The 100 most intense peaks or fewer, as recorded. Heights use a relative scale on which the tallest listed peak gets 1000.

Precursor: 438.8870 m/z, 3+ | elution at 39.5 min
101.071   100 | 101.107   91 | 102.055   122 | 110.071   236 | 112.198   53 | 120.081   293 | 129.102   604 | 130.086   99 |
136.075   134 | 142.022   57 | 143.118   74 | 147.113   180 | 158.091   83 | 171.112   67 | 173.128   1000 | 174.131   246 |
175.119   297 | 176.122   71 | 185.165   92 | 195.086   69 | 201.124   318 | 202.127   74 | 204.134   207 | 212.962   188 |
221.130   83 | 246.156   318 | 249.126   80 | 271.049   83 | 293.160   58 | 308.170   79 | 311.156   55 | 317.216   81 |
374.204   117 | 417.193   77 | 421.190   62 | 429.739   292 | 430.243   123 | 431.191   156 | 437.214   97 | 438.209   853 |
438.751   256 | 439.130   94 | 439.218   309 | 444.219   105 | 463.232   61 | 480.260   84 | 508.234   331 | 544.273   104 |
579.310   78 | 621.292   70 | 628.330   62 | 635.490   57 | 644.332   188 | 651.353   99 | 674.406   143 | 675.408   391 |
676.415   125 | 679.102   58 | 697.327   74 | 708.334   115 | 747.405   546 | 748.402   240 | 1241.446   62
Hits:
1. HGLEAVSIM(ox)DAR - 0.99
Formula: C54H91N17O19S | Calculated monoisotopic mass: 1313.6398 Da | Matched intensity: 17% | Bond coverage: 7 of 11 | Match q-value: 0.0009 | Neutral mass: 1313.639 Da | Order not fixed by the main ion series: H1-G2, A5-V6, I8-D10
Labelled peaks: 246.16 y2, 175.12 y1, 110.07 Imm-H, 644.33 y6-64, 102.06 Imm-E, 708.33 y6, 444.22 y4-64, 437.21 b4, 158.09 y1-17, 308.17 b3, 176.12 y1 iso1, 621.29 y5, 195.09 b2, 311.16 y5(2+)

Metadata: Biological source: Bos taurus. The sample: strain: German Holstein; material: kidney cortex and medulla; medium: total mixed ration, 15% crude protein. The sample was digested using trypsin. Note that the instrument was Q Exactive HF.